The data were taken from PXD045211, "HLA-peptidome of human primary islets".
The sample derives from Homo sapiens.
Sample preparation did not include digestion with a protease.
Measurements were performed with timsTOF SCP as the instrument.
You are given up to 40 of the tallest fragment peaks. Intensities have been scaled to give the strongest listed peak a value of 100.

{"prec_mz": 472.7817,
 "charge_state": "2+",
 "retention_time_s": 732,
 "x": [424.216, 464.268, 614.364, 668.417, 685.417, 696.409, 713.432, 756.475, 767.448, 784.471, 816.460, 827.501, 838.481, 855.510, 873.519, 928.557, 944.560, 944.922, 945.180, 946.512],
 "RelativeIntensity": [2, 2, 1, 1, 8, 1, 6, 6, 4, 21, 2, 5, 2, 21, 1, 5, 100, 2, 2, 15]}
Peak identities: 816.460: y8 | 614.364: b5 | 713.432: b6 +V | 784.471: b7 +A | 855.510: b8 +A | 696.409: b6-NH3 | 767.448: b7-NH3 | 838.481: b8-NH3 | 756.475: a7 | 827.501: a8 | 464.268: p-NH3^2+ | 944.560: p
Best hit: KERISVAAA, 99%
Formula: C40H73N13O13
Theoretical neutral mass: 943.5451 Da
Precursor error: +4.0 ppm
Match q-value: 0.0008
Protein: Proteasome subunit beta type-5 (PSMB5, P28074)
Neutral mass: 943.549 Da